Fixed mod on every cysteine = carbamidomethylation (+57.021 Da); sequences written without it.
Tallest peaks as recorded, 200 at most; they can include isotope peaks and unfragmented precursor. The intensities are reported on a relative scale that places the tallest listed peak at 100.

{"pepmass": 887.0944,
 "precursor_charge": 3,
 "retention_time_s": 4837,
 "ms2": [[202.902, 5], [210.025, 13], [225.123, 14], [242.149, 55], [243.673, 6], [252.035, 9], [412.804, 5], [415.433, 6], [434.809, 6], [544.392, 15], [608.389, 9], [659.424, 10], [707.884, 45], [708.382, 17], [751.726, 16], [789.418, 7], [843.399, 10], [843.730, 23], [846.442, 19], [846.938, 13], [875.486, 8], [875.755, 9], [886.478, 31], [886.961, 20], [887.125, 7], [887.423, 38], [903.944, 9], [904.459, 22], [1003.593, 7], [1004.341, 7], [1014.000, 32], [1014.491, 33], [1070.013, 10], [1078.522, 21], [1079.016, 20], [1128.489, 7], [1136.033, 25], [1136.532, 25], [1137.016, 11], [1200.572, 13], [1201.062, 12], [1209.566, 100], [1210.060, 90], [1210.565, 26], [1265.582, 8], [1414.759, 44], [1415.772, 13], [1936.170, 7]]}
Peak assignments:
- b2-NH3, 225.12
- b2, 242.15
- y4, 544.39
- y5, 659.42
- y12^2+, 707.88
- y12^2+ 13C, 708.38
- y13^2+, 789.42
- y14^2+, 846.44
- y14^2+ 13C, 846.94
- y7, 875.49
- y15^2+, 903.94
- y8, 1003.59
- y17^2+, 1014.00
- y18-NH3^2+, 1070.01
- y18^2+, 1078.52
- y18^2+ 13C, 1079.02
- y19^2+, 1136.03
- y19^2+ 13C, 1136.53
- y20-H2O^2+, 1200.57
- y20^2+, 1209.57
- y20^2+ 13C, 1210.06
- y20^2+ 13C2, 1210.57
- y12, 1414.76
- y12 13C, 1415.77
Proposed sequence: IQFDEGYDNYPGQEKTDDLKKR (99%)
Chemical formula: C116H175N31O41
Calculated mass: 2658.2562 Da
Precursor error: +2.0 ppm
Matched intensity: 67%
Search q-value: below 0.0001
Source protein: Small ribosomal subunit protein mS31 (MRPS31, Q92665)
Protein positions: 226-247
Species: Homo sapiens
Precursor neutral mass: 2658.261 Da
Residues the ladder does not order: I1-Q2, G6-Y7, P11-E14, T16-D17, L19-R22

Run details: Species in the dataset: Homo sapiens and Mus musculus. Digestion was done with trypsin. Run on Q Exactive.